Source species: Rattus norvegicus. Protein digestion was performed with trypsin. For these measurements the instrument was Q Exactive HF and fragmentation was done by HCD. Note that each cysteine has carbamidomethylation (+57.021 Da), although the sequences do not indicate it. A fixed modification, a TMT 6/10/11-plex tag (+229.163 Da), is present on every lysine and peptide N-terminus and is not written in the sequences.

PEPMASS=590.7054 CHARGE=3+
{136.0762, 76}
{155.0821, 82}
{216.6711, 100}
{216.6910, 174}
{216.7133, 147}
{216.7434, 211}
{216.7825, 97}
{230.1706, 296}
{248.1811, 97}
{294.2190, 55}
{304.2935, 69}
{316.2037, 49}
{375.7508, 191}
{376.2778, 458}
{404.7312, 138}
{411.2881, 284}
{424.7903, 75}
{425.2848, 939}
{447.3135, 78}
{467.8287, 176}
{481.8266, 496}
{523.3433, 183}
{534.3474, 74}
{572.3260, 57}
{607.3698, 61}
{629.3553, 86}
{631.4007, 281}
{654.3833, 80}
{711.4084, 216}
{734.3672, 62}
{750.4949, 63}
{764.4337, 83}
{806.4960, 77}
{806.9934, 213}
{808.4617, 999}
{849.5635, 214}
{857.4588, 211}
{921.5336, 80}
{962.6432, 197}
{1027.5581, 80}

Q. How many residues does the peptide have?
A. Length: 9 residues.

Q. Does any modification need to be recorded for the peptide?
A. No, there is none to report.

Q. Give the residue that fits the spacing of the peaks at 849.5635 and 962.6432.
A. Between the peaks lies a gap of 113.0797, matching leucine or isoleucine (L/I), for which the residue mass is 113.0841.

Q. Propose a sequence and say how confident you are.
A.
* KYVIPGMFK [very strong]

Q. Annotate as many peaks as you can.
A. 376.2778 y(1); 523.3433 y(2); 654.3833 y(3); 711.4084 y(4); 808.4617 y(5); 404.7312 y(5)++; 294.2190 b(1)++; 750.4949 b(2); 375.7508 b(2)++; 849.5635 b(3); 425.2848 b(3)++; 962.6432 b(4); 481.8266 b(4)++; 155.0821 internal PG; 136.0762 Y immonium; 230.1706 tag ion
Likely interfering peptide: GEGVGIDVALPTGK [z=3] - 534.3474 y(3); 572.3260 b(4); 631.4007 y(4); 857.4588 b(7); 1027.5581 b(9)